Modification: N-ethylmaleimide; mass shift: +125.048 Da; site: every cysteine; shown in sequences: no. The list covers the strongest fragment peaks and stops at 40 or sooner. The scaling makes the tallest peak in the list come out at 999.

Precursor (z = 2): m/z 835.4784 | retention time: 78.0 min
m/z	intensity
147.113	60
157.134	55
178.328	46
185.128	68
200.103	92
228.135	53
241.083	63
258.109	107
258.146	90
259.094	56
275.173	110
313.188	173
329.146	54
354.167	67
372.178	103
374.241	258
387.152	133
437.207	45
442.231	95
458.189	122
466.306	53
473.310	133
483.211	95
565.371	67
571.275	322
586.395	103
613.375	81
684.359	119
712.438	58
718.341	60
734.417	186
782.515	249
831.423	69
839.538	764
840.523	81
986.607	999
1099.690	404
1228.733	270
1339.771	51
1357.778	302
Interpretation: IAQEEIFGPVLVVQK [confident, 99%]
Modified residues: none; Precursor mass error: -1.7 ppm; Share of listed intensity explained: 91%; Backbone bonds with an ion: 12 of 14; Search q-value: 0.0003; Precursor neutral mass: 1668.942 Da; Order taken from the database: I1-A2, P9-V10
Labelled peaks: 147.113 y1 | 157.134 a2 | 185.128 b2 | 200.103 AQ internal | 228.135 VQ internal | 241.083 EE-H2O internal | 258.109 QE internal | 258.146 y2-NH3 | 259.094 EE internal | 275.173 y2 | 313.188 b3 | 329.146 AQE internal | 354.167 EEI-H2O internal | 372.178 EEI internal | 374.241 y3 | 387.152 QEE internal | 442.231 b4 | 458.189 AQEE internal | 473.310 y4 | 571.275 b5 | 586.395 y5 | 684.359 b6 | 734.417 y13-H2O++ | 782.515 y7 | 831.423 b7 | 839.538 y8 | 986.607 y9 | 1099.690 y10 | 1228.733 y11 | 1339.771 y12-H2O | 1357.778 y12

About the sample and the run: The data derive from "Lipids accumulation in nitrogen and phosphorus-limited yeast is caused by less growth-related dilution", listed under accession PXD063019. Species listed for the study: Yarrowia lipolytica and Rhodotorula toruloides. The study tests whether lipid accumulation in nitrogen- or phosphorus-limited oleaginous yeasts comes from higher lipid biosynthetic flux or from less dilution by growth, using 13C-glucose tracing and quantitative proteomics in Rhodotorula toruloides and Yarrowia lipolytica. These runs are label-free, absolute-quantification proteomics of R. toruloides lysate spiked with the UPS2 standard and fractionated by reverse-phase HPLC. The digest was prepared with trypsin. Fragmentation type: HCD.